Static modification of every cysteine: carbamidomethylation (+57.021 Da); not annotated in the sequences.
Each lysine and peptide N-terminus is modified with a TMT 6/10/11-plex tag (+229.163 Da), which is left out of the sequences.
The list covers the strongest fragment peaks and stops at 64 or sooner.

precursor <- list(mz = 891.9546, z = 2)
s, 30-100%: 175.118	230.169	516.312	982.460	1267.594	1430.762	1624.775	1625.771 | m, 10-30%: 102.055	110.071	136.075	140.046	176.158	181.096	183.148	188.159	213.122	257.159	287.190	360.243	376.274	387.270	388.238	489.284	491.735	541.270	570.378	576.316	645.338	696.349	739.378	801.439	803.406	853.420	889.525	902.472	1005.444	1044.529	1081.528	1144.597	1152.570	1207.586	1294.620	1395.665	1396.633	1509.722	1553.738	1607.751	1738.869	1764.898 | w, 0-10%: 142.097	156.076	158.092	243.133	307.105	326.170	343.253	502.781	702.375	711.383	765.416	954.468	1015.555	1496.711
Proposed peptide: GTTSYNEVADELVR
Probability correct: 99%
Modified residues: only the fixed ones; Formula: C73[13C]4H124N19[15N]O28; Theoretical neutral mass: 1781.8998 Da; Intensity explained: 55%; Backbone bonds with an ion: 13 of 13; Residues the ladder does not order: none
Marked peaks: 102.06 E immonium; 136.08 Y immonium; 158.09 y(1)-NH3+; 175.12 y(1)+; 230.17 intact tag; 243.13 internal EL; 257.16 y(2)-NH3+; 287.19 b(1)+; 360.24 a(2)+; 387.27 y(3)+; 388.24 b(2)+; 489.28 b(3)+; 516.31 y(4)+; 576.32 b(4)+; 702.38 y(6)+; 711.38 a(5)+; 739.38 b(5)+; 801.44 y(7)+; 853.42 b(6)+; 954.47 a(7)+; 982.46 b(7)+; 1044.53 y(9)+; 1081.53 b(8)+; 1152.57 b(9)+; 1207.59 y(10)+; 1267.59 b(10)+; 1294.62 y(11)+; 1395.67 y(12)+; 1396.63 b(11)+; 1496.71 y(13)+; 1509.72 b(12)+

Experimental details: The sample under study is from Nematostella vectensis. The peptides result from digestion with trypsin. Instrument | Q Exactive.